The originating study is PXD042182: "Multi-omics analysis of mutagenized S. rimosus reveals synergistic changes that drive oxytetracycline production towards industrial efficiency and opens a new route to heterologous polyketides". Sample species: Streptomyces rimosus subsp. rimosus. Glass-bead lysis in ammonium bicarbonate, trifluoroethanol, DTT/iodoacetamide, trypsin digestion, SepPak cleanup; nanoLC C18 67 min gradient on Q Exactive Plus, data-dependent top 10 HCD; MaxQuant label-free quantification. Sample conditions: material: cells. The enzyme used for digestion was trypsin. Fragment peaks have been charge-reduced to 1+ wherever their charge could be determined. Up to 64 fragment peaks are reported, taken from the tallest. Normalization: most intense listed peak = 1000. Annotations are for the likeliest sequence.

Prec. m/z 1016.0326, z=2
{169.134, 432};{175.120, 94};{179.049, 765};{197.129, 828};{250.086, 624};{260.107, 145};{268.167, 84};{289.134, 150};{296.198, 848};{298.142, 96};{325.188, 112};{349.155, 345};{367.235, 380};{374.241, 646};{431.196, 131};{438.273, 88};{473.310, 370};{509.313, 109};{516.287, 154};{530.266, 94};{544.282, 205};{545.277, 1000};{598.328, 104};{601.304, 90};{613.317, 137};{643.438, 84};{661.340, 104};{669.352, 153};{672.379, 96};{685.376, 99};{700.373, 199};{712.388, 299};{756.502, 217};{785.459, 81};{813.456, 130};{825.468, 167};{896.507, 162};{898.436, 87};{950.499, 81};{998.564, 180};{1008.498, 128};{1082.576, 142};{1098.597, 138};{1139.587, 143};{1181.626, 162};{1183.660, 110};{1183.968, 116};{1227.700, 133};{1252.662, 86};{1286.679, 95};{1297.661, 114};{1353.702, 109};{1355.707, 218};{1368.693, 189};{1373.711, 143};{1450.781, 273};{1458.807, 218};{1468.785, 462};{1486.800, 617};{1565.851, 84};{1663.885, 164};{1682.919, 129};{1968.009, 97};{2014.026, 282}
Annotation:
y1 +R: 175.12
y11: 1373.71
y12 +L: 1486.80
b3 +LGP: 268.17
b5 +NY: 545.28
Proposed sequence: LGPNYLQIPVNC(+57.02)PYRAR
How sure: fairly high
Modified residues: carbamidomethylation on C12
Matched intensity: 13%
Bonds covered: 4 of 16
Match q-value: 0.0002
From protein: Catalase (CAT, P00432)
Location: 366-382
Species: Bos taurus
Measured neutral mass: 2030.051 Da
Residues the ladder does not order: L1-P3, N4-Y5, Q7-A16